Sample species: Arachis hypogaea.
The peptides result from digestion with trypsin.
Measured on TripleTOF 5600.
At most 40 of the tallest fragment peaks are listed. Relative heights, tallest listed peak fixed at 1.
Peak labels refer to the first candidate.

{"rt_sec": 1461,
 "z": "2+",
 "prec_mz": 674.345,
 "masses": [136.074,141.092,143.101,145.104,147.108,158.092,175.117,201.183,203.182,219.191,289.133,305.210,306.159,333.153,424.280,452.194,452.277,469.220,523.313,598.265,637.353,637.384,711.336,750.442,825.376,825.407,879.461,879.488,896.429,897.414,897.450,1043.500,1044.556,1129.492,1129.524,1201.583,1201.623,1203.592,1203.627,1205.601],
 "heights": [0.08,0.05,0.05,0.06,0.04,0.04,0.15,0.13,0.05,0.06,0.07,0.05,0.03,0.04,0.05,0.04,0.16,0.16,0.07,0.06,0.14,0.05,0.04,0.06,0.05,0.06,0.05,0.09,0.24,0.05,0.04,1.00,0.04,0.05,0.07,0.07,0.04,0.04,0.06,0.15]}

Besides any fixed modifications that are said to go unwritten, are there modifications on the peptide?
Yes, the peptide carries an iTRAQ 8-plex tag on the N-terminus.

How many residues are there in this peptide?
A total of 8 residues.

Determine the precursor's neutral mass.
Computed: 1346.675 Da. Method: (m/z − 1.00728) × 2.

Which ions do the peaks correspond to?
896.43 = y7; 469.22 = y3; 452.28 = b1; 175.12 = y1; 637.35 = b3; 879.49 = b5; 136.07 = imm(Y); 289.13 = y2-NH3; 523.31 = b2; 598.27 = y4; 750.44 = b4; 825.41 = y6; 305.21 = tag ion; 424.28 = a1; 711.34 = y5; 158.09 = y1-NH3; 452.19 = y3-NH3; 306.16 = y2

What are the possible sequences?
#1 (itraq8)-FANIEYMR | confident

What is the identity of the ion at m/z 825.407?
m/z 825.407 is identified as y6, representing the last 6 residues (NIEYMR), charge 1+.

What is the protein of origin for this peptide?
Aminotransferase class I/classII large domain-containing protein (Ahy_A02g005786, A0A445E7W0), residues 399 to 406; the same sequence is also encoded elsewhere (other genes: 1).

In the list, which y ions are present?
y1, y2, y3, y4, y5, y6 and y7.